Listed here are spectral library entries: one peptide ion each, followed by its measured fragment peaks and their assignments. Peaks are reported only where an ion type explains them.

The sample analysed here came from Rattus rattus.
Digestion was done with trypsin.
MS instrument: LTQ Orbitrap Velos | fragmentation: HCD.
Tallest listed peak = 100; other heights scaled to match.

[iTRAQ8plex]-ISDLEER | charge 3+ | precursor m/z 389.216
[102.055, 5] (imm. E) | [112.087, 4] (imm. R-NH3) | [158.093, 20] (y1-NH3) | [175.072, 12] (SD-CO internal) | [175.119, 74] (y1) | [201.124, 21] (DL-CO internal) | [203.066, 15] (SD internal) | [215.140, 6] (LE-CO internal) | [229.119, 5] (DL internal) | [241.082, 6] (EE-H2O internal)
[243.134, 7] (LE internal) | [259.093, 5] (EE internal) | [286.151, 8] (y2-H2O) | [287.135, 14] (y2-NH3) | [298.140, 7] (SDL-H2O internal) | [304.162, 100] (y2) | [305.210, 28] (intact tag) | [316.150, 6] (SDL internal) | [415.193, 21] (y3-H2O) | [416.175, 6] (y3-NH3)
[418.294, 53] (b1) | [433.204, 86] (y3) | [487.315, 10] (b2-H2O) | [505.325, 5] (b2) | [528.274, 4] (y4-H2O) | [529.263, 4] (y4-NH3) | [546.288, 94] (y4) | [602.343, 15] (b3-H2O) | [620.353, 32] (b3) | [643.303, 5] (y5-H2O)
[644.289, 5] (y5-NH3) | [661.315, 35] (y5) | [730.337, 11] (y6-H2O) | [748.348, 49] (y6)
Conf.: 85%
Other possibilities: [iTRAQ8plex]-LSDLEER (prob. 5%); [iTRAQ8plex]-LSDIEER (prob. 5%)